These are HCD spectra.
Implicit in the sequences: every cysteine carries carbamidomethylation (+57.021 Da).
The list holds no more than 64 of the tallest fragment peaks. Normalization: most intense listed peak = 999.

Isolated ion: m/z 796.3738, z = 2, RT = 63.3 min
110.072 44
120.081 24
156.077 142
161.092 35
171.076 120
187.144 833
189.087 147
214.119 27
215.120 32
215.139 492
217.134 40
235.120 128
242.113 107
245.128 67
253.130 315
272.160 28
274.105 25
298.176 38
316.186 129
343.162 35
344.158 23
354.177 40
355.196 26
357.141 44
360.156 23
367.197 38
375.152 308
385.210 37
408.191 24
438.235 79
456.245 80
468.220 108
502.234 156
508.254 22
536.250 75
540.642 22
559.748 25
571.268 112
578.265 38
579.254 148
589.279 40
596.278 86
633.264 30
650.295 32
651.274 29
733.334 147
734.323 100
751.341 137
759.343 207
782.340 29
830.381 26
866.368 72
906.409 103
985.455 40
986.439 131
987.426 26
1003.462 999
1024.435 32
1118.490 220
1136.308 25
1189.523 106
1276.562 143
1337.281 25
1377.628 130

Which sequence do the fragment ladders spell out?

Neutral precursor mass: 1590.733 Da, from m/z 796.3738 at charge 2+.

y ladder, read from the C-terminal end, beginning with water plus a proton (19.018):
y1 156.077: +137.059 = H
y2 253.130: +97.053 = P
y3 354.177: +101.047 = T
y4 468.220: +114.043 = N
y5 596.278: +128.058 = Q
y6 759.343: +163.065 = Y
y7 906.409: +147.066 = F
y8 1003.462: +97.053 = P
y9 1118.490: +115.028 = D
y10 1189.523: +71.033 = A
y11 1276.562: +87.039 = S
Last y -> MH+ (whole peptide): 315.18 = a gap that this step does not resolve

Reading from the N-terminal end, the b series starts at a proton (1.007):
b2 215.139: +214.132 = possibly L/I + T (order not shown)
b3 316.186: +101.047 = T
b? 589.279: +273.093 = possibly S + W (order not shown)

From these steps alone: {214.132}TSADPFYQNTPH.

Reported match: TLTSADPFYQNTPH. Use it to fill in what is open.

The gap of 214.132 is TL, calculated 214.132.
The peptide's calculated mass is 1590.731 Da.

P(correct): 99%
Peak assignments:
y(1)	156.077
y(2)	253.130
y(3)	354.177
y(4)	468.220
y(5)	596.278
y(6)	759.343
y(7)	906.409
y(8)	1003.462
y(8)^2	502.234
y(9)	1118.490
y(9)^2	559.748
y(10)	1189.523
y(11)	1276.562
b(2)	215.139
b(3)	316.186
b(6)	589.279
y(2)-H2O	235.120
y(5)-H2O	578.265
y(5)-NH3	579.254
y(8)-H2O	985.455
y(8)-NH3	986.439
b(3)-H2O	298.176
b(4)-H2O	385.210
b(5)-H2O	456.245
b(6)-H2O	571.268
a(2)	187.144
internal TS-CO	161.092
internal TS-H2O	171.076
internal TS	189.087
internal PF-CO	217.134
internal PF	245.128
internal SAD	274.105
internal QNT	344.158
internal DPF	360.156
internal TSAD	375.152
internal PFY	408.191
internal PFYQ	536.250
internal PFYQN	650.295
internal PFYQNT	751.341
imm H	110.072
imm F	120.081